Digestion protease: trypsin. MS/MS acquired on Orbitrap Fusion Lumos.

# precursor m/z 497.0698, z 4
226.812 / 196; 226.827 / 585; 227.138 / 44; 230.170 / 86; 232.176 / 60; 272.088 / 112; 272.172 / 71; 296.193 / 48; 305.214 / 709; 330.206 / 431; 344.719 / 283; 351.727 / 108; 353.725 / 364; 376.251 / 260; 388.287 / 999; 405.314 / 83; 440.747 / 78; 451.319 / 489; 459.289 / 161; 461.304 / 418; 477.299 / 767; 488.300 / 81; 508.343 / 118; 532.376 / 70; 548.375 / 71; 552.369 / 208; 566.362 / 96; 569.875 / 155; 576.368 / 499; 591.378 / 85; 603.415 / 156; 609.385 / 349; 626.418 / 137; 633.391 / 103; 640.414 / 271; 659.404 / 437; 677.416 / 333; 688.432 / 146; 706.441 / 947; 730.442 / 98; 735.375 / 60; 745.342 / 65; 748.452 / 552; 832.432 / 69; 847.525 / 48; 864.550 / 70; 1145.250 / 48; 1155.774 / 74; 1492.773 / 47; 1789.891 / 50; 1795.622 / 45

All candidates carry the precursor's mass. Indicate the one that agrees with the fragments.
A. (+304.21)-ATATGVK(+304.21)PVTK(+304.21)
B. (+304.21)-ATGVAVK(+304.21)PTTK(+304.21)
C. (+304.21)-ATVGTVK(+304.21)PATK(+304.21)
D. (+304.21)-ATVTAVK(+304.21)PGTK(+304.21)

Option D. Totals of matched b and y ions: 4 for A, 5 for B, 7 for C and 13 for D.

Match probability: 99%
Peak annotations:
- 451.319: y1
- 552.369: y2
- 609.385: y3
- 706.441: y4
- 353.725: y4++
- 569.875: y5++
- 376.251: b1
- 477.299: b2
- 576.368: b3
- 677.416: b4
- 748.452: b5
- 847.525: b6
- 640.414: b7++
- 591.378: y3-H2O
- 296.193: y3-H2O++
- 688.432: y4-H2O
- 344.719: y4-H2O++
- 459.289: b2-H2O
- 659.404: b4-H2O
- 730.442: b5-H2O
- 548.375: a3
- 532.376: internal-VK(+304.21)
- 603.415: internal-AVK(+304.21)
- 305.214: cleaved tag